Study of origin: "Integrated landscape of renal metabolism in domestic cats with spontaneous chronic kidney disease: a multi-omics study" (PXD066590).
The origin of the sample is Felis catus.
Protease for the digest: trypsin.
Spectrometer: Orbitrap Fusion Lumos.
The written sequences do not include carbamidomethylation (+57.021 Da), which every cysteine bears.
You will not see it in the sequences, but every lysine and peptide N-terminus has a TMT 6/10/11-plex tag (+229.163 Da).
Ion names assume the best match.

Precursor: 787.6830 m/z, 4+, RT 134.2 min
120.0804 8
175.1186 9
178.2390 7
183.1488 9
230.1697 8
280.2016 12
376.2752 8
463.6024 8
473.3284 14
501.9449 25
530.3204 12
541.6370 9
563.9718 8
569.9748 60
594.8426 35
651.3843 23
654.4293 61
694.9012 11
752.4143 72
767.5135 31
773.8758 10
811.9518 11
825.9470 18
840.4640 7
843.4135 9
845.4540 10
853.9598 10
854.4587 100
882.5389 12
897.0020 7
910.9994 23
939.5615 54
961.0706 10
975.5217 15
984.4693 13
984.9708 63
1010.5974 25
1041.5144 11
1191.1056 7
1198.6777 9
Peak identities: {"y1": 175.1186, "y6": 654.4293, "y7": 767.5135, "y8": 882.5389, "y9": 939.5615, "y10": 1010.5974, "y12": 1198.6777, "b5 2+": 530.3204, "b6 2+": 594.8426, "b7 2+": 651.3843, "b8 2+": 694.9012, "b8 3+": 463.6024, "b9 2+": 752.4143, "b9 3+": 501.9449, "b10 2+": 825.9470, "b11 2+": 854.4587, "b11 3+": 569.9748, "b12 2+": 910.9994, "b13 2+": 975.5217, "b18 2+": 1191.1056, "b11-H2O 2+": 845.4540, "immonium F": 120.0804, "cleaved tag": 230.1697}
First choice: KTFSHELSDFGLESTAGDIPVVAIR
Confidence: very high, 99%
Other possibilities: none in contention
PTMs: only the fixed ones
Formula: C136[13C]8H229N33[15N]2O43
Intensity explained: 74%
Bonds covered: 15 of 24
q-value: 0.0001
Protein: Protein disulfide-isomerase (PDIA3, A0ABI8ACP4)
Position in protein: 305-329
Species: Felis catus
Residues whose order the peaks leave open: K1-H5, S14-T15, P20-I24